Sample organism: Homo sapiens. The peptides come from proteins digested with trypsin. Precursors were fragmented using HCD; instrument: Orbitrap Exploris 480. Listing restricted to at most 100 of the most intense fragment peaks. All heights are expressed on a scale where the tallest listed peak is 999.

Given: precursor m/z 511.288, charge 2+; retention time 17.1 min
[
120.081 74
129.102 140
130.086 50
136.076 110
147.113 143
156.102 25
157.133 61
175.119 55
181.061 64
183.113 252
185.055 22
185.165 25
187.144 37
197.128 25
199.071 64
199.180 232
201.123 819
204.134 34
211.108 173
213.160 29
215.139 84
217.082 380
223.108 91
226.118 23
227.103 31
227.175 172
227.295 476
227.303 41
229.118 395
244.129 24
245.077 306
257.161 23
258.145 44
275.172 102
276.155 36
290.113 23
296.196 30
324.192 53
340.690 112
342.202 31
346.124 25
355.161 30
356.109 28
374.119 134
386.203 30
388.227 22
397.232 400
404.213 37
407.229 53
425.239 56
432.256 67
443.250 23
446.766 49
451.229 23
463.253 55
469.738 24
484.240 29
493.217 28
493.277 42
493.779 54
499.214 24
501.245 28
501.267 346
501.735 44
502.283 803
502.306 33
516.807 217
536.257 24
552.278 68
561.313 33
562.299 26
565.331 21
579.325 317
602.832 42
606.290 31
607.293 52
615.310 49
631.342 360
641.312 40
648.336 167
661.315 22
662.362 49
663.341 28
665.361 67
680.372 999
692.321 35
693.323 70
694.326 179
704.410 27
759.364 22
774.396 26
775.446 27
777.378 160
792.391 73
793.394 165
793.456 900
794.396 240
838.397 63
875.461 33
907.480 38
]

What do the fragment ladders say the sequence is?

The neutral mass of the precursor (m/z 511.288, 2+) is 1020.561 Da.

y series (read from the C-terminus; start 19.018, water plus a proton):
y1 147.113: +128.095 = K
y2 276.155: +129.042 = E
y3 432.256: +156.101 = R
y4 579.325: +147.069 = F
y5 680.372: +101.047 = T
y6 793.456: +113.084 = L/I
Delta (MH+ - last y): 228.11 = a gap that could be D + L/I, or E + V, or M + P

Starting from a proton (1.007), the b series reads from the N-terminus:
b2 229.118: +228.111 = a gap that could be D + L/I, or E + V, or M + P
b3 342.202: +113.084 = L/I
b4 443.250: +101.048 = T
b 875.461: +432.211 = an unresolved gap
From: last b ion; to: whole peptide (MH+ - H2O); difference: 128.10 = K

These steps get as far as [gap 228.111]LTFREK, leaving the gaps open. Read L as L or I.

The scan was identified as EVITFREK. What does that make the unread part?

228.111 = EV (calculated 228.111)
Calculated mass 1020.560 Da; observed 1020.561 Da.

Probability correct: 99%
Peak labels:
120.081	imm(F)
129.102	y1-H2O
130.086	y1-NH3
147.113	y1
185.165	int VI-CO
187.144	int IT-CO
197.128	int IT-H2O
201.123	a2
211.108	b2-H2O
213.160	int VI
215.139	int IT
229.118	b2
258.145	y2-H2O
276.155	y2
324.192	b3-H2O
340.690	y5(2+)
342.202	b3
388.227	y6-H2O(2+)
397.232	y6(2+)
425.239	b4-H2O
432.256	y3
443.250	b4
446.766	y7(2+)
502.283	prec-H2O(2+)
561.313	y4-H2O
562.299	y4-NH3
579.325	y4
662.362	y5-H2O
663.341	y5-NH3
680.372	y5
775.446	y6-H2O
793.456	y6
875.461	b7
Likely interfering peptide: DEEFPEQK [z=2] - b2 245.077, y2 275.172, b3 374.119, y3 404.213, y4 501.267, y5 648.336, y6 777.378